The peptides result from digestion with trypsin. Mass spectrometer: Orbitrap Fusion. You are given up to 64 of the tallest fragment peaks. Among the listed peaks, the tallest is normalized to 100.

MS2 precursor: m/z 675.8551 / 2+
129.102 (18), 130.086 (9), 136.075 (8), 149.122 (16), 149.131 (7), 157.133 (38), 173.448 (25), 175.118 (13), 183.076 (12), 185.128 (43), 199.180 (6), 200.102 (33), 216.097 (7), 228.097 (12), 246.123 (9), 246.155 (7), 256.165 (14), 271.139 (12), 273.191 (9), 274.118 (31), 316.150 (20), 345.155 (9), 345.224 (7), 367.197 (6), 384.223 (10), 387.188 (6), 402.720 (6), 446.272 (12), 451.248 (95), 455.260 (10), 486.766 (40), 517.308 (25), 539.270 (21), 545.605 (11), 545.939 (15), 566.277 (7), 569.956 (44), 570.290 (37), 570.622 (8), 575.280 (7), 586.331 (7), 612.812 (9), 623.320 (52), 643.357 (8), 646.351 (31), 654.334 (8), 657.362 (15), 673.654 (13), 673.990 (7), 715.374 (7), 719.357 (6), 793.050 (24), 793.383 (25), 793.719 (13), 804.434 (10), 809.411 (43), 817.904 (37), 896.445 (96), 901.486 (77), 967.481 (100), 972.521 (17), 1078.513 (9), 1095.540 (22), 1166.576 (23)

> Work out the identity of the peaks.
{"175.118": "y1 +R", "246.155": "y2 +A", "345.224": "y3 +V", "446.272": "y4 +T", "517.308": "y5 +A", "646.351": "y6 +E", "809.411": "y7 +Y", "896.445": "y8 +S", "967.481": "y9 +A", "1095.540": "y10 +Q", "1166.576": "y11 +A", "185.128": "b2 +AL", "256.165": "b3 +A", "384.223": "b4 +Q", "455.260": "b5 +A", "1078.513": "y10-NH3", "539.270": "y10-H2O²⁺", "575.280": "y11-NH3²⁺", "367.197": "b4-NH3", "157.133": "a2", "271.139": "int AQA", "136.075": "imm Y"}

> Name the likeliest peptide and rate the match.
- ALAQASYEATVAR | 99%